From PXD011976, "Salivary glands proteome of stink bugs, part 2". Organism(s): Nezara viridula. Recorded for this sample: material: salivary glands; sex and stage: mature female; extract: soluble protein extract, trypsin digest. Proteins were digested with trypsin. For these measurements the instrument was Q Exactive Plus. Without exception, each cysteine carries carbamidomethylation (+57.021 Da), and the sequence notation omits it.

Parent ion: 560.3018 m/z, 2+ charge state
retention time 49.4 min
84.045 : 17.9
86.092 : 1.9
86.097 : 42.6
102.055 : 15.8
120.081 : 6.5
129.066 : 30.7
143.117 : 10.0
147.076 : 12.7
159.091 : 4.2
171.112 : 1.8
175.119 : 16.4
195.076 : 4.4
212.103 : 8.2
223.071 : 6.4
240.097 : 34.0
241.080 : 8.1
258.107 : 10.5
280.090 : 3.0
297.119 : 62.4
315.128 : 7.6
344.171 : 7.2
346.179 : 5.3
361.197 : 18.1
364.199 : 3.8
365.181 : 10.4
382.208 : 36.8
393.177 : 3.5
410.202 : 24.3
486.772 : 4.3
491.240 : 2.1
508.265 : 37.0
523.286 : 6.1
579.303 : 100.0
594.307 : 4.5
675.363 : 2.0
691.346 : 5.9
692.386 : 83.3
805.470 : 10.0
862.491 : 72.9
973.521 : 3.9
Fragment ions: 175.119 [y1 +R], 361.197 [y2 +W], 508.265 [y3 +F], 579.303 [y4 +A], 692.386 [y5 +L], 805.470 [y6 +L], 862.491 [y7 +G], 258.107 [b2 +EQ], 315.128 [b3 +G], 344.171 [y2-NH3], 491.240 [y3-NH3], 675.363 [y5-NH3], 973.521 [y8-NH3], 240.097 [b2-H2O], 241.080 [b2-NH3], 297.119 [b3-H2O], 410.202 [b4-H2O], 523.286 [b5-H2O], 102.055 [a1], 143.117 [internal GL-CO], 171.112 [internal GL], 84.045 [imm(E-H2O)], 86.097 [imm(L/I)], 120.081 [imm(F)], 159.091 [imm(W)]
Candidate sequences:
- EQGLLAFWR	firm
PTMs: none
Chemical formula: C53H78N14O13
Monoisotopic mass: 1118.5873 Da
Share of listed intensity explained: 81%
Cleavages seen: 7 of 8
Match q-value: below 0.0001
Protein: ADP/ATP translocase (NEZAVI_LOCUS5503, A0A9P0EEV0)
Observed mass: 1118.589 Da
Residues the ladder does not order: E1-Q2